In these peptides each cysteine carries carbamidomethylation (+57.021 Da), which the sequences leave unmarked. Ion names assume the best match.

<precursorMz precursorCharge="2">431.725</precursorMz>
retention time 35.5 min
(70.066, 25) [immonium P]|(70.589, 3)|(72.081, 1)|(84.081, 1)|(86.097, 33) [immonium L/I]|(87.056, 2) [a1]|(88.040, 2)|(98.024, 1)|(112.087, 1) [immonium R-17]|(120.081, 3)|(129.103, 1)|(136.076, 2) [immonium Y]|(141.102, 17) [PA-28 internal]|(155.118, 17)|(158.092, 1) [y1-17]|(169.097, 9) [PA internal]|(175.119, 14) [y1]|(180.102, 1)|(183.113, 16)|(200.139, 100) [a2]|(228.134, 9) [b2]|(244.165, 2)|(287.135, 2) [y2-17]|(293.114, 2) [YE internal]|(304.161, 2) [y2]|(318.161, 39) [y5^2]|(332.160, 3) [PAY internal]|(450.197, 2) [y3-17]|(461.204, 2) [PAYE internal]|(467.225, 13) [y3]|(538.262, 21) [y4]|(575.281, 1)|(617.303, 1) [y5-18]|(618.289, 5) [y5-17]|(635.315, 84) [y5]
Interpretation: NIPAYER
P(correct): 99%
PTMs: none | Molecular formula: C38H59N11O12 | Cleavages seen: 5 of 6 | Protein's organism: Segatella baroniae | Order not shown by the fragments: N1-I2

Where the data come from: The sample originates from Segatella baroniae B14. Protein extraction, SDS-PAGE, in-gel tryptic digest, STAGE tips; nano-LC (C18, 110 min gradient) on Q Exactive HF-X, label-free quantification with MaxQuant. Sample conditions: strain: B14; material: cells; medium: M2-B. Proteins were cut into peptides with trypsin. For these spectra the fragmentation method was HCD.